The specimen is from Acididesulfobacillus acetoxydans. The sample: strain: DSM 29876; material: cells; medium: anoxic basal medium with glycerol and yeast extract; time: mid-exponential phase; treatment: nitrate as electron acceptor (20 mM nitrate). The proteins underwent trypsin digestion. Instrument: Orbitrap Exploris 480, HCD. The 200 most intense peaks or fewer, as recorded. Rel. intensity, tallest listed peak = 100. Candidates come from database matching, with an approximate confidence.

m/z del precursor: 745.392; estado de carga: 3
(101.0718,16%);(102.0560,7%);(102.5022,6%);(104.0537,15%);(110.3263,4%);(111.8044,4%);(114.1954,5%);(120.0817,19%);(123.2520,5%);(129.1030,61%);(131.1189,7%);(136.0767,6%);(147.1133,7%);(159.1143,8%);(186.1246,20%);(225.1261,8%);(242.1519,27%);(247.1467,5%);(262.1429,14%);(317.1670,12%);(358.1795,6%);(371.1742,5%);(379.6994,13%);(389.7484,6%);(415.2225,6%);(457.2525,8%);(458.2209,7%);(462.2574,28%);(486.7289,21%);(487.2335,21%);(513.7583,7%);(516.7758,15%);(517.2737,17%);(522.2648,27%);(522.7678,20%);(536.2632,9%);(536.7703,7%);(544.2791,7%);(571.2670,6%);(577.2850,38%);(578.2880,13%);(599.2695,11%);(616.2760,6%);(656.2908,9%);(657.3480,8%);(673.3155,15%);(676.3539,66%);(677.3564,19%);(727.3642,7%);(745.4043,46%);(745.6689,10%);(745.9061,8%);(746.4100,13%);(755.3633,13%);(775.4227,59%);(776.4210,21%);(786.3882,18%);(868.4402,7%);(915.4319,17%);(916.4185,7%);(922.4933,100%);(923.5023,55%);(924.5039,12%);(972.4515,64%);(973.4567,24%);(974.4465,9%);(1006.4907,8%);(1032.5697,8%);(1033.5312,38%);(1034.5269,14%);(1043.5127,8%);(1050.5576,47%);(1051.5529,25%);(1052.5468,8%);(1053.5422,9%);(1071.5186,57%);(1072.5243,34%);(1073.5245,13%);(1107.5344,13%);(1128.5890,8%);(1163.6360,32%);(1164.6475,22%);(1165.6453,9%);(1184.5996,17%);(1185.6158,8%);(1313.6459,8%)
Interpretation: MGKPSDGLEGVLQFVVDTVDK, probability 0.99
Chemical formula: C98H160N24O33S | Monoisotopic mass: 2233.1300 Da | Matched intensity: 75% | Bond coverage: 14 of 20 | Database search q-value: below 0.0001 | Source protein: Fumarate hydratase (DEACI_0125, A0A8S0W653) | Stretches of unproven order: M1-K3, P4-D6, G7-L8, T18-V19
Identified fragments:
m/z 147.1133: y1 +K
m/z 262.1429: y2 +D
m/z 462.2574: y4 +TV
m/z 577.2850: y5 +D
m/z 676.3539: y6 +V
m/z 775.4227: y7 +V
m/z 922.4933: y8 +F
m/z 1050.5576: y9 +Q
m/z 1163.6360: y10 +L
m/z 317.1670: b3 +MGK
m/z 616.2760: b6 +PSD
m/z 786.3882: b8 +GL
m/z 915.4319: b9 +E
m/z 458.2209: b9++
m/z 972.4515: b10 +G
m/z 486.7289: b10++
m/z 1071.5186: b11 +V
m/z 536.2632: b11++
m/z 1184.5996: b12 +L
m/z 129.1030: y1-H2O
m/z 379.6994: y7-NH3++
m/z 1033.5312: y9-NH3
m/z 516.7758: y9-H2O++
m/z 186.1246: GK internal
m/z 242.1519: LQ internal
m/z 247.1467: FV internal
m/z 415.2225: VVDT internal
m/z 599.2695: PSDGLE internal
m/z 101.0718: Imm-Q
m/z 102.0560: Imm-E
m/z 104.0537: Imm-M
m/z 120.0817: Imm-F
m/z 487.2335: b10++ M+1
m/z 517.2737: y9-H2O++ M+1
m/z 578.2880: y5 M+1
m/z 677.3564: y6 M+1
m/z 776.4210: y7 M+1
m/z 923.5023: y8 M+1
m/z 924.5039: y8 M+2
m/z 973.4567: b10 M+1
m/z 1034.5269: y9-NH3 M+1
m/z 1051.5529: y9 M+1
m/z 1072.5243: b11 M+1
m/z 1073.5245: b11 M+2
m/z 1164.6475: y10 M+1
m/z 1165.6453: y10 M+2